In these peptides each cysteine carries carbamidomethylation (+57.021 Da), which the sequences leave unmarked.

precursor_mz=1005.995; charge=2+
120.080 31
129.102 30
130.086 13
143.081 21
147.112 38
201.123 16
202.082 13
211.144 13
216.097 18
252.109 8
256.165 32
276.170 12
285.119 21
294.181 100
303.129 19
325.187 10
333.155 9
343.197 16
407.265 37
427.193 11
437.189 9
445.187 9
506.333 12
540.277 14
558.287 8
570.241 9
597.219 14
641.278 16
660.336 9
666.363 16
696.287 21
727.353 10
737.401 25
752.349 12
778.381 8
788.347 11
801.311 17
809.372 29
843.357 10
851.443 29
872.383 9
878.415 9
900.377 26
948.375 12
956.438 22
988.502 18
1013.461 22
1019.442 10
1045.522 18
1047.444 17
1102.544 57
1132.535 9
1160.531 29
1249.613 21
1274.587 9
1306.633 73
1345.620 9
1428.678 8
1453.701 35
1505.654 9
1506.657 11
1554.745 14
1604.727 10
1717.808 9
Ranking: {"AALSNTFGFGGHNACVIFK": "firm"}
Modifications: only the fixed ones | Theoretical neutral mass: 2009.9782 Da | Cleavages seen: 17 of 18 | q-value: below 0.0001 | From protein: 3-oxoacyl-[acyl-carrier-protein] synthase 2 (fabF, A0A2D3LI89) | Protein positions: 398-416 | Protein's organism: Prevotella intermedia | Neutral mass: 2009.975 Da
Fragment assignments: 120.080: Imm-F, 129.102: y1-H2O, 130.086: y1-NH3, 143.081: b2, 147.112: y1, 201.123: internal LS, 202.082: internal SN, 216.097: internal NT, 252.109: internal HN, 256.165: b3, 276.170: y2-H2O, 285.119: internal SNT-H2O, 294.181: y2, 303.129: internal SNT, 325.187: b4-H2O, 343.197: b4, 407.265: y3, 445.187: internal NACV, 506.333: y4, 540.277: b6-H2O, 558.287: b6, 666.363: y5, 727.353: y13++, 737.401: y6, 851.443: y7, 878.415: y16++, 988.502: y8, 1045.522: y9, 1102.544: y10, 1249.613: y11, 1274.587: b13, 1306.633: y12, 1345.620: b14, 1453.701: y13, 1505.654: b15, 1506.657: b15 13C, 1554.745: y14, 1604.727: b16, 1717.808: b17

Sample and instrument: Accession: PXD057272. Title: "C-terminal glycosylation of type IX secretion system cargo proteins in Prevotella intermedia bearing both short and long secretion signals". Taxonomy: Prevotella intermedia ATCC 25611 = DSM 20706. Recorded for this sample: strain: ATCC 25611; medium: brain-heart infusion and tryptic soy broth with hemin, vitamin K and cysteine; time: 24 h growth. Cleaved with trypsin. The mass spectrometer used for acquisition was Orbitrap Fusion Lumos.